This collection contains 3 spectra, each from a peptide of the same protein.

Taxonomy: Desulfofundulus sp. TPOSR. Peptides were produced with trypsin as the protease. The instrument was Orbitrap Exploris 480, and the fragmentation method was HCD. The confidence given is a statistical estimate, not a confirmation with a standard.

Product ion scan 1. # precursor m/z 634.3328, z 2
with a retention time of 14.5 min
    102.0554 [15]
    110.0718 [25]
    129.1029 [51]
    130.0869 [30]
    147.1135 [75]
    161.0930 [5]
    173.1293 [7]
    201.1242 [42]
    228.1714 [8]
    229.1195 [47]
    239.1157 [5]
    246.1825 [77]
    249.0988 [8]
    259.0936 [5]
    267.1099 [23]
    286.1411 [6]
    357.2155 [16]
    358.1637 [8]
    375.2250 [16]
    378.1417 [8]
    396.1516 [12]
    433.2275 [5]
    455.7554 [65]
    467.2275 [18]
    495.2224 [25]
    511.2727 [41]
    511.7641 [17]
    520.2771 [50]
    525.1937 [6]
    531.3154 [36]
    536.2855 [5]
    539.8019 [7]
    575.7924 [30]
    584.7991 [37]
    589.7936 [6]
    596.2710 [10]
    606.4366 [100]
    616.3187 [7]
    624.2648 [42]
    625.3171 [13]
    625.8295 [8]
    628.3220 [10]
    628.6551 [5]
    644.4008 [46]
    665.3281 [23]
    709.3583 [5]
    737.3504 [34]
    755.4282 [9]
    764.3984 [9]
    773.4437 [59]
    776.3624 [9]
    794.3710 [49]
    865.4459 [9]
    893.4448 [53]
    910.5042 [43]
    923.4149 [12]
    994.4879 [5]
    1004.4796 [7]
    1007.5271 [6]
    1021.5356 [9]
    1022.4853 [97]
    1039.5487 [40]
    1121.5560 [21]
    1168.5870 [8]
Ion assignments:
  147.1135 y1
  246.1825 y2
  375.2250 y3
  531.3154 y5
  644.4008 y6
  773.4437 y7
  910.5042 y8
  455.7554 y8++
  1039.5487 y9
  520.2771 y9++
  1168.5870 y10
  584.7991 y10++
  229.1195 b2
  358.1637 b3
  495.2224 b4
  624.2648 b5
  737.3504 b6
  794.3710 b7
  893.4448 b8
  1022.4853 b9
  1121.5560 b10
  129.1029 y1-H2O
  130.0869 y1-NH3
  228.1714 y2-H2O
  357.2155 y3-H2O
  755.4282 y7-H2O
  1021.5356 y9-H2O
  511.2727 y9-H2O++
  511.7641 y9-NH3++
  575.7924 y10-H2O++
  776.3624 b7-H2O
  1004.4796 b9-H2O
  201.1242 a2
  467.2275 a4
  596.2710 a5
  709.3583 a6
  865.4459 a8
  994.4879 a9
  239.1157 internal EH-CO
  249.0988 internal EH-H2O
  259.0936 internal EE
  267.1099 internal EH
  286.1411 internal GVE
  378.1417 internal EEH-H2O
  396.1516 internal EEH
  525.1937 internal EEHE
  102.0554 imm(E)
  110.0718 imm(H)
Candidate: VEEHELGVEVK
Conf.: very strong, 99%

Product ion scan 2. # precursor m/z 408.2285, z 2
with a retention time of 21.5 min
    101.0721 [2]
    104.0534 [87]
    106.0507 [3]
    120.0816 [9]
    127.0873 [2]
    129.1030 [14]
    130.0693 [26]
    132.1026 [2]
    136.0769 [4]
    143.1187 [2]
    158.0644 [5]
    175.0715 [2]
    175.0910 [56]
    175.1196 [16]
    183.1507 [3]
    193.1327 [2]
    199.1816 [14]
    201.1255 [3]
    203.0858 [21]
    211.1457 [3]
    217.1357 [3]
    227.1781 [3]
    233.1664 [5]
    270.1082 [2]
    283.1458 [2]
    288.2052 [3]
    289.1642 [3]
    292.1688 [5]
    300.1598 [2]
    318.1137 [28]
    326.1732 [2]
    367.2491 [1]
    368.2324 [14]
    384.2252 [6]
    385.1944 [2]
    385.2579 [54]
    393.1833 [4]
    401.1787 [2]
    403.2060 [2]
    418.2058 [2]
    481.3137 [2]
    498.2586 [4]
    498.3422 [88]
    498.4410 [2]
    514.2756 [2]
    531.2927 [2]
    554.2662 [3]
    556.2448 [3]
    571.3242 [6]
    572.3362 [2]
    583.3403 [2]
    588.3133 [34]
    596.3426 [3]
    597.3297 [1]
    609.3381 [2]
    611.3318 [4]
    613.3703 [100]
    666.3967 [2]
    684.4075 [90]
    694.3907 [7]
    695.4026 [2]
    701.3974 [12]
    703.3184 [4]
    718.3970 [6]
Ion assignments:
  175.1196 y1
  288.2052 y2
  385.2579 y3
  498.3422 y4
  613.3703 y5
  684.4075 y6
  203.0858 b2
  318.1137 b3
  367.2491 y3-H2O
  368.2324 y3-NH3
  481.3137 y4-NH3
  596.3426 y5-NH3
  666.3967 y6-H2O
  175.0910 a2
  183.1507 internal LP-CO
  211.1457 internal LP
  300.1598 internal ADL
  326.1732 internal DLP
  104.0534 imm(M)
Candidate: MADLPLR
Conf.: very strong, 99%

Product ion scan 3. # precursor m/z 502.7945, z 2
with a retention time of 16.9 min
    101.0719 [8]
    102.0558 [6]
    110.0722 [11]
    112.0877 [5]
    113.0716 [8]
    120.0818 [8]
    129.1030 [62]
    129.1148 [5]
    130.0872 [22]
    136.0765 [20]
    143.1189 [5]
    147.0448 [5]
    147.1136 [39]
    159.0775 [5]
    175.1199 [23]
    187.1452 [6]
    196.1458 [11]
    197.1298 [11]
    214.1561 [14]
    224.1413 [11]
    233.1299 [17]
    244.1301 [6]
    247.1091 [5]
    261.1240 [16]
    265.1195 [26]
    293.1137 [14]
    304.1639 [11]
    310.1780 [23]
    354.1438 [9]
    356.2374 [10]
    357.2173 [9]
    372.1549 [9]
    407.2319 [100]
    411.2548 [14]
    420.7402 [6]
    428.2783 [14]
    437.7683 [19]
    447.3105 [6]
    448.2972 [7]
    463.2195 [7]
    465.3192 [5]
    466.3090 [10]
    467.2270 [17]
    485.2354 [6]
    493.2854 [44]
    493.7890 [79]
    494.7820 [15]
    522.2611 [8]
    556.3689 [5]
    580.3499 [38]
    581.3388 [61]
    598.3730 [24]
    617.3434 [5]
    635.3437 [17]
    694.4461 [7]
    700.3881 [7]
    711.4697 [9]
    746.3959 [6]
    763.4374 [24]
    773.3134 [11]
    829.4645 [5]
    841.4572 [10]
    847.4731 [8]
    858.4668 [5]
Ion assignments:
  147.1136 y1
  310.1780 y2
  407.2319 y3
  522.2611 y4
  635.3437 y5
  763.4374 y6
  129.1030 y1-H2O
  130.0872 y1-NH3
  224.1413 b2-H2O
  465.3192 b4-H2O
  466.3090 b4-NH3
  580.3499 b5-H2O
  581.3388 b5-NH3
  841.4572 b7-NH3
  420.7402 b7-H2O++
  101.0719 a1
  214.1561 a2
  493.7890 precursor-H2O++
  233.1299 internal PY-CO
  261.1240 internal PY
  357.2173 internal KLD
  136.0765 imm(Y)
Candidate: QLKLDPYK
Conf.: very strong, 99%

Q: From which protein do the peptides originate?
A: Fe-S oxidoreductase (SAMN02745219_00879, A0A1M6DAP5, Desulfofundulus thermosubterraneus).

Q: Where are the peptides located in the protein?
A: MADLPLR (303-309), QLKLDPYK (327-334), VEEHELGVEVK (437-447).

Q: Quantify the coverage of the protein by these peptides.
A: 26/460 residues (6%).